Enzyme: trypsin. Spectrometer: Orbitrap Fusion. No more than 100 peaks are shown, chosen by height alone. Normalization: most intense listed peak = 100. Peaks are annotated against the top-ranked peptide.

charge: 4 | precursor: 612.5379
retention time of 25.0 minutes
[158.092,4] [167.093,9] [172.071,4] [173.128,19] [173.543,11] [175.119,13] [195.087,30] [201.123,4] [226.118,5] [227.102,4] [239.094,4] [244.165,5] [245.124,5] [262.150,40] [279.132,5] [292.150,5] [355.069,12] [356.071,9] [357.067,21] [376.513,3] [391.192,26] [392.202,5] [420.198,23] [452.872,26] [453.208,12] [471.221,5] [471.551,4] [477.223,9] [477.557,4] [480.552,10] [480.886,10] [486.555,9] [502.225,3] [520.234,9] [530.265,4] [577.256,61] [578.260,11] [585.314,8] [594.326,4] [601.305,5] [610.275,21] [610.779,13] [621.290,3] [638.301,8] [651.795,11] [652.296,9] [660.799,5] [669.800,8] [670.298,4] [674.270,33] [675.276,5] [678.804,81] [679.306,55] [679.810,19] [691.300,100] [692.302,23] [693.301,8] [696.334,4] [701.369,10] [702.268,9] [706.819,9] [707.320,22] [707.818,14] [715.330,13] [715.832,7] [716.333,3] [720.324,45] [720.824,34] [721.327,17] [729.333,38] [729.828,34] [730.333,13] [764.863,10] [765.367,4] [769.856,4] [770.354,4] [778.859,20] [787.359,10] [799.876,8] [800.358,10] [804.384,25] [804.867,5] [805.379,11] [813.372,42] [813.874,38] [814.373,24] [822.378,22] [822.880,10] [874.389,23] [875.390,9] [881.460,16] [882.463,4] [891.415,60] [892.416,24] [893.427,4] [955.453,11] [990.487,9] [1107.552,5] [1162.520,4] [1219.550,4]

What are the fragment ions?
m/z 158.09: y1-NH3
m/z 167.09: a2
m/z 172.07: int. NG
m/z 173.13: int. TV-CO
m/z 175.12: y1
m/z 195.09: b2
m/z 201.12: int. TV
m/z 226.12: int. PQ
m/z 227.10: int. PE
m/z 245.12: y2-NH3
m/z 262.15: y2
m/z 279.13: b5^2
m/z 376.51: b10^3
m/z 391.19: y3
m/z 392.20: a4
m/z 420.20: b4
m/z 452.87: b12^3
m/z 453.21: b12^3+i
m/z 486.56: b13^3
m/z 502.23: y4-H2O
m/z 520.23: y4
m/z 577.26: y5
m/z 578.26: y5+i
m/z 621.29: b11^2
m/z 651.80: y12-H2O^2
m/z 652.30: y12-H2O^2+i
m/z 660.80: y12^2
m/z 669.80: b12-H2O^2
m/z 670.30: b12-H2O^2+i
m/z 674.27: y6-NH3
m/z 675.28: y6-NH3+i
m/z 678.80: b12^2
m/z 679.31: b12^2+i
m/z 679.81: b12^2+2i
m/z 691.30: y6
m/z 692.30: y6+i
m/z 693.30: y6+2i
m/z 720.32: b13-H2O^2
m/z 720.82: b13-H2O^2+i
m/z 721.33: b13-H2O^2+2i
m/z 729.33: b13^2
m/z 729.83: b13^2+i
m/z 730.33: b13^2+2i
m/z 769.86: b14-H2O^2
m/z 770.35: b14-NH3^2
m/z 778.86: b14^2
m/z 787.36: y7-NH3
m/z 804.38: y7
m/z 813.37: b15-H2O^2
m/z 813.87: b15-H2O^2+i
m/z 814.37: b15-H2O^2+2i
m/z 822.38: b15^2
m/z 822.88: b15^2+i
m/z 874.39: y8-NH3
m/z 875.39: y8-NH3+i
m/z 891.42: y8
m/z 892.42: y8+i
m/z 893.43: y8+2i
m/z 955.45: b18-H2O^2
m/z 990.49: y9

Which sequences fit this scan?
{"HGPQHSTRPENDTVSLNGEESR": 0.99}

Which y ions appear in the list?
y1, y2, y3, y4, y5, y6, y7, y8, y9 and y12.

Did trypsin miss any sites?
No site was missed.

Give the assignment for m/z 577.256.
The identity of the m/z 577.256 peak is y5: the last 5 residues (GEESR), charge 1+.

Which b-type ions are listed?
b2, b4, b5, b10, b11, b12, b13, b14 and b15.